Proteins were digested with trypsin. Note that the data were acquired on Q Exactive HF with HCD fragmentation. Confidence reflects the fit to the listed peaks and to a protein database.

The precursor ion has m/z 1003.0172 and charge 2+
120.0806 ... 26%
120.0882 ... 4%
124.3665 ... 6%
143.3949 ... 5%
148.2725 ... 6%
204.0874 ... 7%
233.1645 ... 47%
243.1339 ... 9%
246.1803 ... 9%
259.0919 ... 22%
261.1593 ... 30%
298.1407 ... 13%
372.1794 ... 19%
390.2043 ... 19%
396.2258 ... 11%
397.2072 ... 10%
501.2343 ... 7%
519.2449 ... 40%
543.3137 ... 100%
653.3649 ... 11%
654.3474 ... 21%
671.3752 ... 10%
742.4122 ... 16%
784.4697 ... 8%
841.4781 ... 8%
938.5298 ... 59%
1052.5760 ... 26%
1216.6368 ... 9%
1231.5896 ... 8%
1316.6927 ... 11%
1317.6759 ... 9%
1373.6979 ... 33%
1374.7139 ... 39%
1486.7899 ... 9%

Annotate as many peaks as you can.
y2 +VK at 246.1803; y5 +PAE at 543.3137; y6 +Q at 671.3752; y7 +A at 742.4122; y8 +V at 841.4781; y9 +P at 938.5298; y10 +N at 1052.5760; y12 +TY at 1316.6927; y13 +G at 1373.6979; y14 +I at 1486.7899; b2 +FI at 261.1593; b3 +E at 390.2043; b4 +E at 519.2449; y6-H2O at 653.3649; y6-NH3 at 654.3474; b4-H2O at 501.2343; a2 at 233.1645; internal IE at 243.1339; internal EE at 259.0919; internal PAE at 298.1407; internal IEE at 372.1794; internal PVAQ at 396.2258; internal PAEV at 397.2072; imm F at 120.0806

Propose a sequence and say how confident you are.
1. FIEEIGTYNPVAQPAEVK	confident, 99%

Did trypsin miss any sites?
No missed sites.

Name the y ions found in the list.
y2, y5, y6, y7, y8, y9, y10, y12, y13 and y14.